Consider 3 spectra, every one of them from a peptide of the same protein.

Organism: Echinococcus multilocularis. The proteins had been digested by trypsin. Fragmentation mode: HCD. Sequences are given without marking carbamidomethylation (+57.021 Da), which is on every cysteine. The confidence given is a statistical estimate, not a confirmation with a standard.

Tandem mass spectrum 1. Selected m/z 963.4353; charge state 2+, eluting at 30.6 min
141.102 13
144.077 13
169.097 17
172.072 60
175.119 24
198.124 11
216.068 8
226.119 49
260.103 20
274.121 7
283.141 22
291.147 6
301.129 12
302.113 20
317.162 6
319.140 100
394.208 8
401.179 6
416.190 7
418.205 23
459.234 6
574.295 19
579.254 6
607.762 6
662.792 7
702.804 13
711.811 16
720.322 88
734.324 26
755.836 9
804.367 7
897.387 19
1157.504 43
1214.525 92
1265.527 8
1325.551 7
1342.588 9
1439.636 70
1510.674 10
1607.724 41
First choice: NGFPAPQGPYYCGVGADR
Reliability: confident
Assignments: 141.102 [internal PA-28], 144.077 [a2], 169.097 [internal PA], 172.072 [b2], 175.119 [y1], 198.124 [internal PQ-28], 226.119 [internal PQ], 283.141 [internal PQG], 291.147 [a3], 301.129 [b3-18], 302.113 [b3-17], 319.140 [b3], 394.208 [internal PAPQ], 401.179 [y4-17], 416.190 [b4], 418.205 [y4], 574.295 [y6], 579.254 [y10(2+)], 607.762 [y11(2+)], 662.792 [y12-18(2+)], 711.811 [y13-17(2+)], 720.322 [y13(2+)], 734.324 [y7], 755.836 [y14(2+)], 804.367 [y15(2+)], 897.387 [y8], 1157.504 [y10], 1214.525 [y11], 1325.551 [y12-17], 1342.588 [y12], 1439.636 [y13], 1510.674 [y14], 1607.724 [y15]

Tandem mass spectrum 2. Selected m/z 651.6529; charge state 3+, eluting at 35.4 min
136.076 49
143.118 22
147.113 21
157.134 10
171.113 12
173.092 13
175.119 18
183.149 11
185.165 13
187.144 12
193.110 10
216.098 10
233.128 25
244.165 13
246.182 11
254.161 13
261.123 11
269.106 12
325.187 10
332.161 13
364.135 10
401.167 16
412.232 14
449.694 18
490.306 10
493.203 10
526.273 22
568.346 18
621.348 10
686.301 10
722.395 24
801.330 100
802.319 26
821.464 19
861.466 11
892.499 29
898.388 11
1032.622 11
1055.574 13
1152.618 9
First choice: RPSANCDPYAVTMMLVK
Reliability: confident
Assignments: 136.076 [imm. Y], 143.118 [internal AV-28], 147.113 [y1], 171.113 [internal AV], 233.128 [internal PY-28], 246.182 [y2], 254.161 [b2], 261.123 [internal PY], 332.161 [internal PYA], 364.135 [internal TMM], 401.167 [b7(2+)], 412.232 [b4], 449.694 [b8(2+)], 490.306 [y4], 526.273 [b5], 621.348 [y5], 686.301 [b6], 722.395 [y6], 801.330 [b7], 821.464 [y7], 892.499 [y8], 898.388 [b8], 1055.574 [y9], 1152.618 [y10]

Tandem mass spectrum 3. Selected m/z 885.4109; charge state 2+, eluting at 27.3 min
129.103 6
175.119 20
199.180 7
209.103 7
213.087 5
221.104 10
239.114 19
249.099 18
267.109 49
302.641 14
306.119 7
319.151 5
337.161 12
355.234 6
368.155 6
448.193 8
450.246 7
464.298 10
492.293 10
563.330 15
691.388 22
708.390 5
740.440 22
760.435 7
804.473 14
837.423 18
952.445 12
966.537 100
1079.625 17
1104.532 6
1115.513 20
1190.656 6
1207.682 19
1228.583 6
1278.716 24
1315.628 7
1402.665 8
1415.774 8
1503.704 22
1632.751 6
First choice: HETSSIYDFSSGVANR
Reliability: confident
Assignments: 175.119 [y1], 239.114 [a2], 249.099 [b2-18], 267.109 [b2], 368.155 [b3], 837.423 [y8], 952.445 [y9], 1115.513 [y10], 1315.628 [y12], 1402.665 [y13], 1503.704 [y14], 1632.751 [y15]

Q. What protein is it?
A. Glutamine synthetase (EmuJ_000959900, A0A068YI65).

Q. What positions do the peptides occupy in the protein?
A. NGFPAPQGPYYCGVGADR (154-171), HETSSIYDFSSGVANR (307-322), RPSANCDPYAVTMMLVK (344-360).

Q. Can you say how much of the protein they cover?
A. 51 of 364 amino acid residues (14%).